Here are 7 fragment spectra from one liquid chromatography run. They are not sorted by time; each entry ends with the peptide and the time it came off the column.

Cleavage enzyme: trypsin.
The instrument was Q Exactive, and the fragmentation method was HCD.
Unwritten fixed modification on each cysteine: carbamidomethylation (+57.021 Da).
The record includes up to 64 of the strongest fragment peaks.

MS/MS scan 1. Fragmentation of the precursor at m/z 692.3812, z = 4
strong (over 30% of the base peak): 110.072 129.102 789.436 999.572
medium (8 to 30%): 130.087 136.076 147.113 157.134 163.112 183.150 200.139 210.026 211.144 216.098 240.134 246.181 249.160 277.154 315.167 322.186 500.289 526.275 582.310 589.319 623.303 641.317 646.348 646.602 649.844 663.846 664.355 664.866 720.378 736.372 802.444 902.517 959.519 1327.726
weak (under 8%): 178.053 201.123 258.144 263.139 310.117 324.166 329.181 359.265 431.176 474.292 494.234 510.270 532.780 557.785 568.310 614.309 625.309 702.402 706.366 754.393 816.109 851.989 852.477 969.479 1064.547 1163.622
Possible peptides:
#1 IAHGDNKLSQVYIAEKPLSIDDIVK: 99%
Fragment ions:
mz,ion
147.113,y1
246.181,y2
359.265,y3
474.292,y4
589.319,y5
702.402,y6
789.436,y7
902.517,y8
999.572,y9
500.289,y9++
802.444,y14++
851.989,y15++
959.519,y17++
646.348,y23++++
322.186,b3
494.234,b5
736.372,b7
1064.547,b10
532.780,b10++
1163.622,b11
582.310,b11++
663.846,b12++
720.378,b13++
129.102,y1-H2O
130.087,y1-NH3
157.134,a2
183.150,int(PL-CO)
201.123,int(LS)
211.144,int(PL)
216.098,int(SQ)
240.134,int(EK-H2O)
249.160,int(YI-CO)
258.144,int(EK)
263.139,int(VY)
277.154,int(YI)
310.117,int(HGD)
315.167,int(SQV)
329.181,int(LSQ)
431.176,int(SIDD)
641.317,int(PLSIDD)
110.072,H immonium
136.076,Y immonium
646.602,y23++++ isotope
Recorded at 46.8 min

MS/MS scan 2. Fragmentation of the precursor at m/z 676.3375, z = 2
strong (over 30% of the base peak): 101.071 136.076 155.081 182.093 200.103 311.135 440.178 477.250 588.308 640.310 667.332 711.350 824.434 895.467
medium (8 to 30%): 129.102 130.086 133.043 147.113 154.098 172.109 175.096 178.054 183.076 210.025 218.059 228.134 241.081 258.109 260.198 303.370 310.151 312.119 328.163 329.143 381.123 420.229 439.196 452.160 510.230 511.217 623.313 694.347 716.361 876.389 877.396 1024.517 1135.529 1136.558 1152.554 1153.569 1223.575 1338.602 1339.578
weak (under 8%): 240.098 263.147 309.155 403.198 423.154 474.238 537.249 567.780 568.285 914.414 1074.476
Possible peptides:
#1 QAQEAIAYGCIK: 99%
Fragment ions:
mz,ion
147.113,y1
260.198,y2
420.229,y3
477.250,y4
640.310,y5
711.350,y6
824.434,y7
895.467,y8
1024.517,y9
200.103,b2
328.163,b3
129.102,y1-H2O
130.086,y1-NH3
403.198,y3-NH3
567.780,y10-H2O++
182.093,b2-H2O
183.076,b2-NH3
310.151,b3-H2O
311.135,b3-NH3
439.196,b4-H2O
440.178,b4-NH3
510.230,b5-H2O
511.217,b5-NH3
623.313,b6-H2O
694.347,b7-H2O
1074.476,b10-H2O
101.071,a1
172.109,a2
667.332,p-H2O++
218.059,int(GC)
240.098,int(QE-H2O)
258.109,int(QE)
381.123,int(YGC)
452.160,int(AYGC)
133.043,C(cam) immonium
136.076,Y immonium
568.285,y10-H2O++ isotope
Recorded at 38.4 min

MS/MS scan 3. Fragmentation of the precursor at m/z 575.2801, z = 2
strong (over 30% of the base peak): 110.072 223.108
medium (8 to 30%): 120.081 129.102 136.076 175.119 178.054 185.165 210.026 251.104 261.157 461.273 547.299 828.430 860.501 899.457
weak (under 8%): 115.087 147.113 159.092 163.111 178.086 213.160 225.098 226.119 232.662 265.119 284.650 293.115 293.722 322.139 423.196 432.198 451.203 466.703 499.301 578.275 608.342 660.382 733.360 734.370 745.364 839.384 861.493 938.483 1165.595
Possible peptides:
#1 SYAGYFTVNK: 99%
Fragment ions:
mz,ion
147.113,y1
261.157,y2
461.273,y4
608.342,y5
828.430,y7
899.457,y8
251.104,b2
322.139,b3
129.102,y1-H2O
223.108,a2
120.081,F immonium
136.076,Y immonium
Recorded at 42.3 min

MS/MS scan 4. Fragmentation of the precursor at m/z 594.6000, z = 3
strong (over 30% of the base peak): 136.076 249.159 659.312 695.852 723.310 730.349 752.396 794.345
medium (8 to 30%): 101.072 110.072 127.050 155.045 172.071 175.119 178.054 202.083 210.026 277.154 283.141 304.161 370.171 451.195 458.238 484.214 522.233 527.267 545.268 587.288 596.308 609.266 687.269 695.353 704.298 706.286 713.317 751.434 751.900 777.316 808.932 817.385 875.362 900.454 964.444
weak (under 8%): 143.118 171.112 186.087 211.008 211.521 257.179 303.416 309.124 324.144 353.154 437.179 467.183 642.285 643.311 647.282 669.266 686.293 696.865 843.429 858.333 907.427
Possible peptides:
#1 GNPGQSNYGLANSAM[Oxidation]ER: 95%
Fragment ions:
mz,ion
175.119,y1
304.161,y2
451.195,y3
522.233,y4
609.266,y5
723.310,y6
794.345,y7
907.427,y8
964.444,y9
172.071,b2
875.362,b9
458.238,y4-CH4SO
545.268,y5-CH4SO
659.312,y6-CH4SO
706.286,y6-NH3
353.154,y6-H2O++
730.349,y7-CH4SO
777.316,y7-NH3
843.429,y8-CH4SO
900.454,y9-CH4SO
155.045,b2-NH3
437.179,b5-NH3
858.333,b9-NH3
283.141,int(PGQ)
370.171,int(PGQS)
484.214,int(PGQSN)
647.282,int(PGQSNY)
101.072,Q immonium
136.076,Y immonium
Recorded at 34.1 min

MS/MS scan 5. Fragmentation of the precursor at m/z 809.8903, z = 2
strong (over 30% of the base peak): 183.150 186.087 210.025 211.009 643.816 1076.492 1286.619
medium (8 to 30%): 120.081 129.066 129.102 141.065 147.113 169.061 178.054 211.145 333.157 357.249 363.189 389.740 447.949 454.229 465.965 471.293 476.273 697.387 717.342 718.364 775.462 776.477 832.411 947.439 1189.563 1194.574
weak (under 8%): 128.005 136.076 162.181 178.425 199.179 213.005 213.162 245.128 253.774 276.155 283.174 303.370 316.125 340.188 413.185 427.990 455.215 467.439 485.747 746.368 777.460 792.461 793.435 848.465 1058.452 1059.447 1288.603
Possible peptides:
#1 GQFPIEDNNQLSEK: 99%
Fragment ions:
mz,ion
147.113,y1
276.155,y2
363.189,y3
476.273,y4
718.364,y6
832.411,y7
947.439,y8
1076.492,y9
1189.563,y10
1286.619,y11
643.816,y11++
717.342,y12++
186.087,b2
333.157,b3
129.102,y1-H2O
1059.447,y9-NH3
169.061,b2-NH3
316.125,b3-NH3
413.185,b4-NH3
183.150,int(PI-CO)
211.145,int(PI)
245.128,int(FP)
340.188,int(PIE)
455.215,int(PIED)
120.081,F immonium
Recorded at 41.6 min

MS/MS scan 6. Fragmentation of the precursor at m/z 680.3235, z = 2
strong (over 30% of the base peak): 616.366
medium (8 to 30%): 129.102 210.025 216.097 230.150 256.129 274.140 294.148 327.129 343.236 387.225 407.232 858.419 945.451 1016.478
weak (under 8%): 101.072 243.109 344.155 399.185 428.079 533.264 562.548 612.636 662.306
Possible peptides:
#1 TNQASPVEEQEK: 99%
Fragment ions:
mz,ion
533.264,y4
662.306,y5
858.419,y7
945.451,y8
1016.478,y9
216.097,b2
344.155,b3
129.102,y1-H2O
327.129,b3-NH3
256.129,int(ASP)
101.072,Q immonium
Recorded at 27.3 min

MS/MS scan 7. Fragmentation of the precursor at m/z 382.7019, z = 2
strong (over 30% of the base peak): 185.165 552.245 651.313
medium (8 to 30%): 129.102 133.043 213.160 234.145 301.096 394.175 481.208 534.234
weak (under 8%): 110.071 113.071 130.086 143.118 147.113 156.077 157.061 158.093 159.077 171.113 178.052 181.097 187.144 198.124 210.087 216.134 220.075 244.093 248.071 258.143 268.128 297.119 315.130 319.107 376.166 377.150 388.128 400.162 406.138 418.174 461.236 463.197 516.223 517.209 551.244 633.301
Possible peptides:
#1 IVASCSK: 99%
Fragment ions:
mz,ion
147.113,y1
234.145,y2
394.175,y3
481.208,y4
552.245,y5
651.313,y6
213.160,b2
129.102,y1-H2O
130.086,y1-NH3
216.134,y2-H2O
376.166,y3-H2O
377.150,y3-NH3
463.197,y4-H2O
534.234,y5-H2O
633.301,y6-H2O
185.165,a2
143.118,int(VA-CO)
159.077,int(AS)
171.113,int(VA)
220.075,int(SC-CO)
248.071,int(SC)
258.143,int(VAS)
301.096,int(ASC-H2O)
319.107,int(ASC)
406.138,int(ASCS)
418.174,int(VASC)
133.043,C(cam) immonium
Recorded at 24.7 min